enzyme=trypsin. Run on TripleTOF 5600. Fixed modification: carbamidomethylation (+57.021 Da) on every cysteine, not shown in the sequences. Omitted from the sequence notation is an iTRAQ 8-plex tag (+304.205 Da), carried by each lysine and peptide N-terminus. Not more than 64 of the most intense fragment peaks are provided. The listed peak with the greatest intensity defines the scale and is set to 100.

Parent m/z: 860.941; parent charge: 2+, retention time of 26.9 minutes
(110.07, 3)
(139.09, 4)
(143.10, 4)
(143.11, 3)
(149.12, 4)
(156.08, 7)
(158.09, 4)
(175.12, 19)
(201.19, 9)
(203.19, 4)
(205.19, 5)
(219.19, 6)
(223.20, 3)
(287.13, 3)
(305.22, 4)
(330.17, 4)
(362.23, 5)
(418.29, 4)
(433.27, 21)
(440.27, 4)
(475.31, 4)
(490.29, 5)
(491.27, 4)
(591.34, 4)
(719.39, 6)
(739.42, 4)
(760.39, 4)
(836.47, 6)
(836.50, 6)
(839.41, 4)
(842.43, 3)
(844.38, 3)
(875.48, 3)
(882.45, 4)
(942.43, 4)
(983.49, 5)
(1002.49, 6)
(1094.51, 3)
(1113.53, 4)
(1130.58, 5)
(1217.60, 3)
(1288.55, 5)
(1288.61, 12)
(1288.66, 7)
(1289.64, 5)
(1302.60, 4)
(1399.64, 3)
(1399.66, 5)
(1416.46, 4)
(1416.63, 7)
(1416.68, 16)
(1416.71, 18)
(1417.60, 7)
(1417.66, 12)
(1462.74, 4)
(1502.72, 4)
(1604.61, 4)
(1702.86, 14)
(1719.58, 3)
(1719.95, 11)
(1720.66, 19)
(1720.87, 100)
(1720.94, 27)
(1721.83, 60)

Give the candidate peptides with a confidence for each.
QGTQYTFSSIER - confident, 99%

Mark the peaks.
ion	m/z
y1 +R	175.12
y7	839.41
y8 +Y	1002.49
y11 +GTQ	1288.61
b1 +Q	433.27
b2 +G	490.29
b3 +T	591.34
b4 +Q	719.39
b5 +Y	882.45
b7 +TF	1130.58
b8 +S	1217.60
y1-NH3	158.09
y2-NH3	287.13
b7-NH3	1113.53
parent	1720.87